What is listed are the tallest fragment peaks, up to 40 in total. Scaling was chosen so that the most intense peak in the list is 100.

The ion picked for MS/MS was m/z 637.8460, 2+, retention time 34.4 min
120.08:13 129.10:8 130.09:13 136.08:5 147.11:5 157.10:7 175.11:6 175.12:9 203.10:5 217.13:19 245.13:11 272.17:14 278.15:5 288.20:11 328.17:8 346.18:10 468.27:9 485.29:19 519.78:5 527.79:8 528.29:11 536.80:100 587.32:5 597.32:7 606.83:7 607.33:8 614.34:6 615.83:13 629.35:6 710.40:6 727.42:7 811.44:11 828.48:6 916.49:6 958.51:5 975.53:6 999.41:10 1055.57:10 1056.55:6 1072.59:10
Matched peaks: 175.12 (y1), 272.17 (y2), 485.29 (y4), 614.34 (y5), 727.42 (y6), 975.53 (y8), 1072.59 (y9), 536.80 (y9++), 587.32 (y10++), 203.10 (b2), 468.27 (y4-NH3), 597.32 (y5-NH3), 710.40 (y6-NH3), 811.44 (y7-NH3), 958.51 (y8-NH3), 1055.57 (y9-NH3), 527.79 (y9-H2O++), 528.29 (y9-NH3++), 175.11 (a2), 217.13 (internal PF-CO), 245.13 (internal PF), 328.17 (internal TPF-H2O), 346.18 (internal TPF), 120.08 (Imm-F)
Candidate: TTPFTLEGRPR, 99%
Chemical formula: C56H91N17O17
Calculated mass: 1273.6779 Da
Precursor mass error: -0.3 ppm
Share of listed intensity explained: 72%
Bond coverage: 8 of 10
Species: Homo sapiens

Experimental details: Organism of origin: Homo sapiens. Tandem mass spectra were obtained by HCD.